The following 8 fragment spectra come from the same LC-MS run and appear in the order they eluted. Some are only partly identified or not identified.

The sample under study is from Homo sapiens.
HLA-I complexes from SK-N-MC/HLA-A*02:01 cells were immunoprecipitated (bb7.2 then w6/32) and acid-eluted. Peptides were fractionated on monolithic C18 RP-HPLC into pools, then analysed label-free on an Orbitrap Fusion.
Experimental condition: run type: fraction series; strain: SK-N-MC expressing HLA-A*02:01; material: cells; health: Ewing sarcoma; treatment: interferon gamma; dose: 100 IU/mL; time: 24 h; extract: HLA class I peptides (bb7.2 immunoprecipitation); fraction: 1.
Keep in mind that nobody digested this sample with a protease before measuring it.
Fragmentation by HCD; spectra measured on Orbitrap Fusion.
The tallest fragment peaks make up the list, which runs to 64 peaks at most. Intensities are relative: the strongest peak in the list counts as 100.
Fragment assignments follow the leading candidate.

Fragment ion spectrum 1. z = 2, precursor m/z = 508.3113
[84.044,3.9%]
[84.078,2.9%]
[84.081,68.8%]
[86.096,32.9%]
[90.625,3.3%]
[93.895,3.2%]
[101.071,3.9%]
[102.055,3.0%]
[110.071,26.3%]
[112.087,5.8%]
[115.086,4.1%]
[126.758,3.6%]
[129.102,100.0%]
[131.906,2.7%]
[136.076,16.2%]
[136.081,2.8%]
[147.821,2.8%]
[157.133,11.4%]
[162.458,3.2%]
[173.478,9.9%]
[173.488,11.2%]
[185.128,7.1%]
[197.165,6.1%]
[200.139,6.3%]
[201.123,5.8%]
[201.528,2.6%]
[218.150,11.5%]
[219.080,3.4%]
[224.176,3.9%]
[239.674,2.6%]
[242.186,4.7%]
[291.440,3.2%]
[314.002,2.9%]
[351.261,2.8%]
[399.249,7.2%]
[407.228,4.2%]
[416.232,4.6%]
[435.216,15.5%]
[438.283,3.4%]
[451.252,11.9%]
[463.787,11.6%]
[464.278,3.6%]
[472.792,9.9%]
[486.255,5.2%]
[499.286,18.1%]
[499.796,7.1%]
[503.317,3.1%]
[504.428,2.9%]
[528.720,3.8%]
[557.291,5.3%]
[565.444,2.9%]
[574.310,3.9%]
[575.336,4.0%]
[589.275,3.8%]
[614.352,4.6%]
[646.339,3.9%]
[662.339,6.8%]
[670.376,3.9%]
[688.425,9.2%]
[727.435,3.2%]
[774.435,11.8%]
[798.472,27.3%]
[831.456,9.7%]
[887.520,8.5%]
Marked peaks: 218.15 -> y2 +KA | 646.34 -> y6 | 774.44 -> y7 +K | 887.52 -> y8 +L | 242.19 -> b2 +KL | 614.35 -> b5 +KED | 727.44 -> b6 +L | 798.47 -> b7 +A | 463.79 -> b8++ +K | 200.14 -> y2-H2O | 201.12 -> y2-NH3 | 499.29 -> y5-H2O | 224.18 -> b2-H2O | 499.80 -> p-NH3++ | 486.26 -> internal LKED | 84.04 -> imm(E-H2O) | 84.08 -> imm(K-NH3) | 86.10 -> imm(L/I) | 102.06 -> imm(E)
Call: KLKEDLAKA [0.99]
Intensity explained: 40% | Precursor neutral mass: 1014.608 Da | Residues the ladder does not order: E4-D5

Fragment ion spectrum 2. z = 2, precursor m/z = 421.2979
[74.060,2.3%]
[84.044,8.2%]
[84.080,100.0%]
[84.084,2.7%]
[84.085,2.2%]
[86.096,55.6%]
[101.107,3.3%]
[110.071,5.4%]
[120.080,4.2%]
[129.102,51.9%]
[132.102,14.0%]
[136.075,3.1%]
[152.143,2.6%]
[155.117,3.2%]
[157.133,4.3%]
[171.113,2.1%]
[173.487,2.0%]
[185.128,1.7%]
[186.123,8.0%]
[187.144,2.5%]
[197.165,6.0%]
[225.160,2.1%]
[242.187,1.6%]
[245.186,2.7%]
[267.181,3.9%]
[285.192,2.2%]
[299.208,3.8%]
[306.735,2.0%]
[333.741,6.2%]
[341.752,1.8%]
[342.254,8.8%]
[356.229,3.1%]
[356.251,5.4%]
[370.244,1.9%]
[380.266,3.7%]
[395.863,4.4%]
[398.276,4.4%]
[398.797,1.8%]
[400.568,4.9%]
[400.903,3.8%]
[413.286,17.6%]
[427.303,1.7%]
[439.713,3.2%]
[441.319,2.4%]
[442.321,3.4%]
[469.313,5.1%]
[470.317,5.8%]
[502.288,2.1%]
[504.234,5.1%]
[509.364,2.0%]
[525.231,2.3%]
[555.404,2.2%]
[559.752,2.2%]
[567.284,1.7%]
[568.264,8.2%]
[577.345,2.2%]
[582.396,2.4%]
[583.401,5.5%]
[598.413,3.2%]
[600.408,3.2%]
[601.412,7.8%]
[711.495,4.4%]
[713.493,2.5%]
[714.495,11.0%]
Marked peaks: 132.10 -> y1 +I | 245.19 -> y2 +L | 600.41 -> y6 | 713.49 -> y7 +L | 242.19 -> b2 +KL | 299.21 -> b3 +G | 427.30 -> b4 +K | 225.16 -> b2-NH3 | 101.11 -> a1 | 84.08 -> imm(K-NH3) | 86.10 -> imm(L/I)
Call: KLGKVALI [0.45] or KILNKIL [0.20] or KLQVLKL [0.10] or KLNILKL [0.10]
Another sequence also explains some of the peaks.
Precursor neutral mass: 840.581 Da

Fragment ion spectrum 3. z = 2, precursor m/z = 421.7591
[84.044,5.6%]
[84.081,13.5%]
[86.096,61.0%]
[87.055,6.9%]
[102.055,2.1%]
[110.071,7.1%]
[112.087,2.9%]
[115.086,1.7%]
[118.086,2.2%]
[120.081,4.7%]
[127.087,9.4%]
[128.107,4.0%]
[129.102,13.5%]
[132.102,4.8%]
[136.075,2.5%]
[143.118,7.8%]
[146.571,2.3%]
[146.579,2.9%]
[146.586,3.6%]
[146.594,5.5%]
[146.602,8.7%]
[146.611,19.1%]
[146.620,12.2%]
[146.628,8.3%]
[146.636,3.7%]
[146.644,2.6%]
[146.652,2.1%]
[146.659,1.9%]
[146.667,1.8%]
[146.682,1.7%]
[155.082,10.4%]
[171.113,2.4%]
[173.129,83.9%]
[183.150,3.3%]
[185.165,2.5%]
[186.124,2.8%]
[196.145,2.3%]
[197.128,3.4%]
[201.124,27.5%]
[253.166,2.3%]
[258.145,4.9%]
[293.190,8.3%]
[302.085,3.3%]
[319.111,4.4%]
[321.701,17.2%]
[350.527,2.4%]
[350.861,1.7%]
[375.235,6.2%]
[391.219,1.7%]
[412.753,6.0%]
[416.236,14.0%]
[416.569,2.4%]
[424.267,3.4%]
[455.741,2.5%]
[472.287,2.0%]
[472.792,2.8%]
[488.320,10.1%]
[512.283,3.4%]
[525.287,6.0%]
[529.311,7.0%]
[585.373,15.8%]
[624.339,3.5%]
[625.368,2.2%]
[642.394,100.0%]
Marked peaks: 132.10 -> y1 +L | 375.24 -> y3 +RS | 488.32 -> y4 +I | 585.37 -> y5 +P | 293.19 -> y5++ | 642.39 -> y6 +G | 321.70 -> y6++ | 201.12 -> b2 +SL | 258.15 -> b3 +G | 625.37 -> y6-NH3 | 173.13 -> a2 | 412.75 -> p-H2O++ | 127.09 -> internal GP-CO | 143.12 -> internal LG-CO | 155.08 -> internal GP | 171.11 -> internal LG | 424.27 -> internal GPIR | 86.10 -> imm(L/I) | 112.09 -> imm(R-NH3)
Call: SLGPIRSL [0.85]
Intensity explained: 64% | Precursor neutral mass: 841.504 Da | Residues the ladder does not order: S1-L2, R6-S7

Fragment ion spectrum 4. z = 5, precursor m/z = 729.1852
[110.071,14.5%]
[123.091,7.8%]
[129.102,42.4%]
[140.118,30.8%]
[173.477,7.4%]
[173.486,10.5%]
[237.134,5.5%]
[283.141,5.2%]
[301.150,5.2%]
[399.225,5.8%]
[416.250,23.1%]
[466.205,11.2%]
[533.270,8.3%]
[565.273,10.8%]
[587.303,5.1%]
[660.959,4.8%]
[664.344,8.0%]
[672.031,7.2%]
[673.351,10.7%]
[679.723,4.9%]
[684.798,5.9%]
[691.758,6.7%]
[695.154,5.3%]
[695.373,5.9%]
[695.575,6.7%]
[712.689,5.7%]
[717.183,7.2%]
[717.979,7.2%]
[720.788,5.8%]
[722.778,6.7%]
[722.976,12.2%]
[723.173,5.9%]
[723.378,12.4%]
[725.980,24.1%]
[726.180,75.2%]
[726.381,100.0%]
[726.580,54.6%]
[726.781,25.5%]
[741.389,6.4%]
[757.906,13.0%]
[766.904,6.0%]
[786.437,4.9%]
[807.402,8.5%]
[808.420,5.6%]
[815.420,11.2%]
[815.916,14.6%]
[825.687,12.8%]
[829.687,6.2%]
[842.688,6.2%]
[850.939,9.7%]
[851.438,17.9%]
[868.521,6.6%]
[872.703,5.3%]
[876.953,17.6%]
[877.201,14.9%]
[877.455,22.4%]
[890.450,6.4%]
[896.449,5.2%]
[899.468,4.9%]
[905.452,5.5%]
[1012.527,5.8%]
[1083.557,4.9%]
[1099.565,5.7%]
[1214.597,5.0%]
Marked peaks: -
Call: no confident match
Precursor neutral mass: 3640.890 Da

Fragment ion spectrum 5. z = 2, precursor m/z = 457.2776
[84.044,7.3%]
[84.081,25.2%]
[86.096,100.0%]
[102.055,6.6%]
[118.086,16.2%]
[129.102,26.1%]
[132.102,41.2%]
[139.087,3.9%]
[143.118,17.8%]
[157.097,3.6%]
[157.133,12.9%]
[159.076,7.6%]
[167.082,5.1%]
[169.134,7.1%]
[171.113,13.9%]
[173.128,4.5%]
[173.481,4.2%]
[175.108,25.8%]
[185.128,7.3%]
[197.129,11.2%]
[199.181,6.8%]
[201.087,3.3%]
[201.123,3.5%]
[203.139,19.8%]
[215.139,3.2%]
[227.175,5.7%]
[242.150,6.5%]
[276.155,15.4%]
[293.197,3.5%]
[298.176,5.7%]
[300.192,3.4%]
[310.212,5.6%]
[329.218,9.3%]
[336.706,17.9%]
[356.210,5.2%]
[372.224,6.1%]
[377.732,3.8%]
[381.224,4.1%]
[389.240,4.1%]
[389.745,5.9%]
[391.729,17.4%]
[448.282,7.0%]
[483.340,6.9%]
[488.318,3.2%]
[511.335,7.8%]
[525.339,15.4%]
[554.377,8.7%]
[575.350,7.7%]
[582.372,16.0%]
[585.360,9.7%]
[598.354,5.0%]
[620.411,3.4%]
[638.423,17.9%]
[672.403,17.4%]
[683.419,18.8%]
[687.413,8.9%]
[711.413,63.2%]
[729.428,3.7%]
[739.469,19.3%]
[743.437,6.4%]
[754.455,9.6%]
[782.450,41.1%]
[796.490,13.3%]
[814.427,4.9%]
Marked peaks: 132.10 -> y1 +L | 203.14 -> y2 +A | 672.40 -> y6 | 336.71 -> y6++ | 242.15 -> b3 +GAL | 582.37 -> b6 +RAI | 711.41 -> b7 +E | 356.21 -> b7++ | 782.45 -> b8 +A | 391.73 -> b8++ | 185.13 -> y2-H2O | 381.22 -> b4-NH3 | 554.38 -> a6 | 683.42 -> a7 | 754.46 -> a8 | 201.09 -> internal EA | 84.04 -> imm(E-H2O) | 86.10 -> imm(L/I) | 102.06 -> imm(E)
Call: GALRAIEAL [0.40] or AIRGLAEAL [0.10] or LQIRAEAL [0.10]
Another sequence also explains some of the peaks.
Precursor neutral mass: 912.541 Da

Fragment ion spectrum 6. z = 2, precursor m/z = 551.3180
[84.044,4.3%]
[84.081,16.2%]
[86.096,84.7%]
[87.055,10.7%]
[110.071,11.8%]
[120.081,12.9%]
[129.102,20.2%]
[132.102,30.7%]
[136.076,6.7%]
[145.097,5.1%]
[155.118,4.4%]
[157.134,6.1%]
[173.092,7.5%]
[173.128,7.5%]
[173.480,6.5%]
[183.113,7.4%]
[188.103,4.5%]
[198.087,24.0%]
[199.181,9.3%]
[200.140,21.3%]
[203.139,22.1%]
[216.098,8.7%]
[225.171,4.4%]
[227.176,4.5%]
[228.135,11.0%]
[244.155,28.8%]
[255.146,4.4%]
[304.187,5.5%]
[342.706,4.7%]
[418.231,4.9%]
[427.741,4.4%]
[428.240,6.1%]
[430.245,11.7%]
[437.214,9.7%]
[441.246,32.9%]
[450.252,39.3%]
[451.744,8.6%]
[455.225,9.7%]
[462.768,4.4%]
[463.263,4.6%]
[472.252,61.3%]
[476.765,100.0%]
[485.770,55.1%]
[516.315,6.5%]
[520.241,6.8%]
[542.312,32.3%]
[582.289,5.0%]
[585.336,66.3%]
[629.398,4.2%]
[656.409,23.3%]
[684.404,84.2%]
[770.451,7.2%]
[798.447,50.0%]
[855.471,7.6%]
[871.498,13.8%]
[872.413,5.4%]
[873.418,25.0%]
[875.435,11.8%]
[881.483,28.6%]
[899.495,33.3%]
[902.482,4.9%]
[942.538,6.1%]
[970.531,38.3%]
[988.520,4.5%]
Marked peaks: 132.10 -> y1 +I | 203.14 -> y2 +A | 304.19 -> y3 +T | 418.23 -> y4 +N | 472.25 -> b4 | 585.34 -> b5 +L | 684.40 -> b6 +V | 342.71 -> b6++ | 798.45 -> b7 +N | 899.50 -> b8 +T | 450.25 -> b8++ | 970.53 -> b9 +A | 485.77 -> b9++ | 455.23 -> b4-NH3 | 881.48 -> b8-H2O | 441.25 -> b8-H2O++ | 476.77 -> b9-H2O++ | 656.41 -> a6 | 770.45 -> a7 | 871.50 -> a8 | 942.54 -> a9 | 542.31 -> p-H2O++ | 145.10 -> internal TA-CO | 173.09 -> internal TA | 188.10 -> internal NT-CO | 198.09 -> internal NT-H2O | 216.10 -> internal NT | 86.10 -> imm(L/I) | 87.06 -> imm(N)
Call: RLSDLVNTAI [0.95]
Intensity explained: 74% | Precursor neutral mass: 1100.621 Da | Residues the ladder does not order: R1-D4

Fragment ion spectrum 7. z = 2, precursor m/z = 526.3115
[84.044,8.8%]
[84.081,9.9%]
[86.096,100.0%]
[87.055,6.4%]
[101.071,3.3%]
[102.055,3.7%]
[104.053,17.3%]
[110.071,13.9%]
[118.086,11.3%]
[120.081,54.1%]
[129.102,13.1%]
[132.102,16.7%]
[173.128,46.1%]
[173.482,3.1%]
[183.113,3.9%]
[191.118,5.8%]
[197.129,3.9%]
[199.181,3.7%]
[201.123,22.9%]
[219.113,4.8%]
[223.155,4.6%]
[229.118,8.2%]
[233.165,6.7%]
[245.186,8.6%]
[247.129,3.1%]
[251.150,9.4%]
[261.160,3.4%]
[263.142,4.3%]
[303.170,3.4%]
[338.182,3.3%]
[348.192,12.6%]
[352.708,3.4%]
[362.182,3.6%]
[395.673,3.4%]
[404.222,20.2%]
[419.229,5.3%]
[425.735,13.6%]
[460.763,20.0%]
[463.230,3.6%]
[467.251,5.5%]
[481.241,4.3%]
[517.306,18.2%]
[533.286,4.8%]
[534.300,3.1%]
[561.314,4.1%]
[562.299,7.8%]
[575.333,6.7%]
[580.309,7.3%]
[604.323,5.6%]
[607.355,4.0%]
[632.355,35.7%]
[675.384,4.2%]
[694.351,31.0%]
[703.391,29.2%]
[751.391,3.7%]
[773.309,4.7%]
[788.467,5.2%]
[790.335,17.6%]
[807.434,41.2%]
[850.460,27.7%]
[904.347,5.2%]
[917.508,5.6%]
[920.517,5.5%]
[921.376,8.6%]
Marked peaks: 132.10 -> y1 +L | 245.19 -> y2 +L | 251.15 -> b2 +HL | 481.24 -> b4 +ET | 580.31 -> b5 +V | 694.35 -> b6 +N | 807.43 -> b7 +L | 404.22 -> b7++ | 920.52 -> b8 +L | 460.76 -> b8++ | 362.18 -> b3-H2O | 463.23 -> b4-H2O | 562.30 -> b5-H2O | 223.16 -> a2 | 517.31 -> p-H2O++ | 84.04 -> imm(E-H2O) | 86.10 -> imm(L/I) | 87.06 -> imm(N) | 102.06 -> imm(E) | 110.07 -> imm(H)
Call: HLETVNLLL [0.95]
Intensity explained: 42% | Precursor neutral mass: 1050.608 Da | Residues the ladder does not order: H1-L2, E3-T4
Probable second peptide in the scan: SLFAGGMLRV/2 at m/z 525.79, with 118.09 -> y1 | 201.12 -> b2 | 348.19 -> b3 | 419.23 -> b4 | 575.33 -> y5 | 632.36 -> y6 | 703.39 -> y7 | 850.46 -> y8

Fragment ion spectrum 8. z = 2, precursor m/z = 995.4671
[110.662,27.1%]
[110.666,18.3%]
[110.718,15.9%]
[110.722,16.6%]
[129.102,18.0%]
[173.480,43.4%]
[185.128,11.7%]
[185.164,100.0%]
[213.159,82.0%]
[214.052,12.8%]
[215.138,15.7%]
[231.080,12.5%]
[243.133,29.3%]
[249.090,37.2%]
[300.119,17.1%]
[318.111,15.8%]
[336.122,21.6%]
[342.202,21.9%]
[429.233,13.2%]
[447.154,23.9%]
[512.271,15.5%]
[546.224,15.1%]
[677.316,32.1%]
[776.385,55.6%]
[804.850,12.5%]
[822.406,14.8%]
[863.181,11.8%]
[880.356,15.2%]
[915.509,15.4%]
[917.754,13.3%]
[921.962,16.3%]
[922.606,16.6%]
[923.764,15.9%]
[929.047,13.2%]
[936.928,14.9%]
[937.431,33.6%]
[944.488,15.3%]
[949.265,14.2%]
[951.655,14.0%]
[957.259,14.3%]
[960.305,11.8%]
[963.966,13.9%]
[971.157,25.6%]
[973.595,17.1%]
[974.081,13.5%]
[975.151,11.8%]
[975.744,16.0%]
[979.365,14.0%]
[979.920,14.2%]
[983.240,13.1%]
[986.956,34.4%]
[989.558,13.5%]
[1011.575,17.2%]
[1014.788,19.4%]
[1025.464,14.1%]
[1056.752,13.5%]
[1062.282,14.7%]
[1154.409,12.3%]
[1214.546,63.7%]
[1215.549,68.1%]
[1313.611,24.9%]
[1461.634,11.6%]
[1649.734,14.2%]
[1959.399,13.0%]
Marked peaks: -
Call: no reliable match
Precursor neutral mass: 1988.920 Da